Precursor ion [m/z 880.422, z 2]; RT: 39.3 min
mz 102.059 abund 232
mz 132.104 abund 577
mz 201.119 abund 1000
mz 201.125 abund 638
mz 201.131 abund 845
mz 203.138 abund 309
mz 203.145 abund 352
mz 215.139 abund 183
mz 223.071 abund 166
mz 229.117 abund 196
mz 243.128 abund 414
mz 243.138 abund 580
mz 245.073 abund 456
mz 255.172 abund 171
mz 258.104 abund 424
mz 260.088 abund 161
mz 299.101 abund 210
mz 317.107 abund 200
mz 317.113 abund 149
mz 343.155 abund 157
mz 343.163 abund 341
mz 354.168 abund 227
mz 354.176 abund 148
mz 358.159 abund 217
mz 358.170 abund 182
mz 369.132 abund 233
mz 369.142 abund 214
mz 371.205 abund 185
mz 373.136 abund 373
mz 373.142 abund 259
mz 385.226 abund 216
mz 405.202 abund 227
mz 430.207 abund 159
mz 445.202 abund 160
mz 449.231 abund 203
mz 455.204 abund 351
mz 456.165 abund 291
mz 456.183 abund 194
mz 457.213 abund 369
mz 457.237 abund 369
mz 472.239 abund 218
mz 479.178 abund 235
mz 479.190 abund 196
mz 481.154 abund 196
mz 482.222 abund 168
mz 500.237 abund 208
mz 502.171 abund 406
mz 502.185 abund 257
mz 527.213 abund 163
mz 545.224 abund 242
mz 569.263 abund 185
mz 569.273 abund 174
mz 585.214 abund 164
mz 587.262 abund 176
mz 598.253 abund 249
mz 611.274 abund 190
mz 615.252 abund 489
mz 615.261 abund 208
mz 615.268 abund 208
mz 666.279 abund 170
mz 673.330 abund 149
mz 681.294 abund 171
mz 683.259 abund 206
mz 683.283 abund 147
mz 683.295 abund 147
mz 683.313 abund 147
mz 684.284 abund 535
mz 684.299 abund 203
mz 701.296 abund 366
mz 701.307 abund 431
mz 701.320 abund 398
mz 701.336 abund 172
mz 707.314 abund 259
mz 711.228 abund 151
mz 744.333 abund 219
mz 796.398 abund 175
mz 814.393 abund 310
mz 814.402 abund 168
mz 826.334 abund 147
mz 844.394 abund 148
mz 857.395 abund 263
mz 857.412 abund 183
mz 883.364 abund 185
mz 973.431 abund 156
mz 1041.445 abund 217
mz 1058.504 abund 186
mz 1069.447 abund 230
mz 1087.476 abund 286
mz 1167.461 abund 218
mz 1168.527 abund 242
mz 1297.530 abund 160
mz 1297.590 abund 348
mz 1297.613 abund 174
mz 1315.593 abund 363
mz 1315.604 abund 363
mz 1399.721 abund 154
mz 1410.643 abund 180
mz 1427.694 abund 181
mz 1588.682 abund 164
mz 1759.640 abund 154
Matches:
* DINSDGVLDEQELEAL - very high
Mods: none
Formula: C73H118N18O32
Monoisotopic mass: 1758.8160 Da
Explained intensity: 30%
Bond coverage: 10 of 15
From protein: Nucleobindin-1 (NUCB1, Q02818)
Location: 253-268
Protein's organism: Homo sapiens
Precursor neutral mass: 1758.829 Da
Order not fixed by the main ion series: D1-I2, G6-V7, D9-E10, Q11-E12, L13-E14
Fragment assignments:
mz,ion
132.104,y1
203.138,y2
229.117,b2
343.163,b3
430.207,b4
545.224,b5
701.307,b7
814.393,b8
1058.504,b10
1315.593,b12
1399.721,y13-H2O
527.213,b5-H2O
585.214,b6-NH3
683.295,b7-H2O
684.284,b7-NH3
796.398,b8-H2O
1041.445,b10-NH3
1168.527,b11-H2O
1297.530,b12-H2O
1410.643,b13-H2O
201.125,a2
260.088,internal SDG
299.101,internal NSD-H2O
317.113,internal NSD
358.159,internal LDE
373.136,internal DEQ
457.237,internal VLDE
500.237,internal EQEL
502.185,internal DEQE

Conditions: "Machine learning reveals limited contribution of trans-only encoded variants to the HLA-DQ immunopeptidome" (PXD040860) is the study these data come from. Taxon: Homo sapiens. Sample conditions: run type: fraction series; strain: IHW09063; material: HLA-homozygous B lymphoblastoid cells; medium: RPMI with 15% fetal bovine serum and sodium pyruvate; extract: HLA-DQ-bound peptides (SPVL3 antibody affinity eluate); fraction: RP-HPLC fraction 24. Protease treatment was omitted before the peptides were measured. The data come from TripleTOF 5600.